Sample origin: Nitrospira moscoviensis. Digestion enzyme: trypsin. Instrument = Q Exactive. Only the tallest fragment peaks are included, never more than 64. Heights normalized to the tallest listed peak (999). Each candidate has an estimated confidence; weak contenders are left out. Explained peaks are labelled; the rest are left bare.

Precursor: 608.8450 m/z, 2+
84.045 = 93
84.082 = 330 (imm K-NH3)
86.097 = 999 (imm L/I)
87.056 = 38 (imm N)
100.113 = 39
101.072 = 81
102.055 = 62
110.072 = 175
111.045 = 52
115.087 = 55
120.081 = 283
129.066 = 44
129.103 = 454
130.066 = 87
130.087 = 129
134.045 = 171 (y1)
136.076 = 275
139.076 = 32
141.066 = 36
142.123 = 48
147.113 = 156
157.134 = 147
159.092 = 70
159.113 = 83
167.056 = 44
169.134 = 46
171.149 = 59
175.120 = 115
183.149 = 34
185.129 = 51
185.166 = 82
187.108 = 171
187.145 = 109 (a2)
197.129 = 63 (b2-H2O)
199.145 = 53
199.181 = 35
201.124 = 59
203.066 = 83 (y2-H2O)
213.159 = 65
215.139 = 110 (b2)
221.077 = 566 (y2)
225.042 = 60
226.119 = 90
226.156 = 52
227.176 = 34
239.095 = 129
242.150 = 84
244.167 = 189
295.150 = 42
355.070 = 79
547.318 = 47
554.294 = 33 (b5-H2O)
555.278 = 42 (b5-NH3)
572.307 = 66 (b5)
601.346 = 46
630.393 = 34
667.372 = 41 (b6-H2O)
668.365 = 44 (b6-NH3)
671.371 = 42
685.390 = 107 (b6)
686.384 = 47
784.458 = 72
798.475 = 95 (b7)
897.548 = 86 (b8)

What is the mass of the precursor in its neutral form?
Neutral mass = 2 × (m/z − 1.00728) = 1215.675 Da.

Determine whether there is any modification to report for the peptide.
No.

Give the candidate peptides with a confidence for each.
LTDNKLIVVSD, 0.99